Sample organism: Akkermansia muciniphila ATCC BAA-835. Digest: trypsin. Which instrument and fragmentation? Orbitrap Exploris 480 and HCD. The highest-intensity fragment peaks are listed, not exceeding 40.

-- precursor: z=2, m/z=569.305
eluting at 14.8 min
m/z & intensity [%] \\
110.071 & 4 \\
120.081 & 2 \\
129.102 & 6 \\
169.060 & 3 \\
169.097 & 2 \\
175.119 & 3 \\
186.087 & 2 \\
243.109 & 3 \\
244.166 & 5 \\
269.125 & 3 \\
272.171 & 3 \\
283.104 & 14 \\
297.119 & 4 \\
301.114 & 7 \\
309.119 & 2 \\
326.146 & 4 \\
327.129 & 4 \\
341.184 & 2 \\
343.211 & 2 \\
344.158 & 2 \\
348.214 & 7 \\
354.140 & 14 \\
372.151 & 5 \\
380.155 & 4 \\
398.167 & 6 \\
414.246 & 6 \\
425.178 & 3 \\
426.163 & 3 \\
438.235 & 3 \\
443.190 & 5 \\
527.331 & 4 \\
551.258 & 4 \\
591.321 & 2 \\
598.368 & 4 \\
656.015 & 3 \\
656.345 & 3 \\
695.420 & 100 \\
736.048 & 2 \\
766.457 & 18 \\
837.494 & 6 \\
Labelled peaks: 175.119 is y1+, 272.171 is y2+, 343.211 is y3+, 414.246 is y4+, 527.331 is y5+, 598.368 is y6+, 695.420 is y7+, 348.214 is y7++, 766.457 is y8+, 837.494 is y9+, 301.114 is b3+, 372.151 is b4+, 443.190 is b5+, 169.060 is b2-H2O+, 283.104 is b3-H2O+, 354.140 is b4-H2O+, 425.178 is b5-H2O+, 426.163 is b5-NH3+, 344.158 is a4+, 169.097 is internal-AP, 186.087 is internal-NA, 243.109 is internal-GNA
Candidate: EGNAAPAIAAPR
Certainty: 0.99
Mods: none; Elemental formula: C48H80N16O16; Bonds covered: 9 of 11; Protein match: Uncharacterized protein (Amuc_2123, B2UPQ4); Taxon: Akkermansia muciniphila; Neutral mass: 1136.595 Da